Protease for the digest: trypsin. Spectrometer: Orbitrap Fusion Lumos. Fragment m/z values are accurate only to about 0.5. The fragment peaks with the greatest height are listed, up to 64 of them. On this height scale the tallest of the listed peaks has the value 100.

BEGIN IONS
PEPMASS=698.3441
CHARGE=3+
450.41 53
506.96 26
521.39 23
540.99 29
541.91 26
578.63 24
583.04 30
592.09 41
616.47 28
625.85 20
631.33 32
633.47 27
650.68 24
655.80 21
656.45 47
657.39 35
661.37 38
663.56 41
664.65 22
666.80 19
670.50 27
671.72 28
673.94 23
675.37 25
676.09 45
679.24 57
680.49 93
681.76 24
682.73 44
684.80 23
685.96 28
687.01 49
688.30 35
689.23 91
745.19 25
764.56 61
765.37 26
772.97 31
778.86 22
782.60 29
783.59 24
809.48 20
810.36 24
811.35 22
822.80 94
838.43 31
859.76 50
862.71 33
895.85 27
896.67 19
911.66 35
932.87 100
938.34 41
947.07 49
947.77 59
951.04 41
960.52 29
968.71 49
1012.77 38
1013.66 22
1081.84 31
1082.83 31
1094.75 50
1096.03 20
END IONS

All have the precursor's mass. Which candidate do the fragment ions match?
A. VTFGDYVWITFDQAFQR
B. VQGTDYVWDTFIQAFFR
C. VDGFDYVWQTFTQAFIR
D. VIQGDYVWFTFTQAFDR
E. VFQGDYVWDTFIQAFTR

Candidate A. The counts of b and y ions that match are 11 for A, 1 for B, 1 for C, 1 for D and 2 for E.

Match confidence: 0.99
Fragment annotation: 822.80 = b14 2+, 764.56 = y6, 450.41 = y3, 968.71 = b8, 947.07 = y15 2+, 592.09 = b10 2+, 1012.77 = y8, 911.66 = y7, 782.60 = b7, 506.96 = y8 2+, 765.37 = y6 iso1, 521.39 = y4, 1013.66 = y8 iso1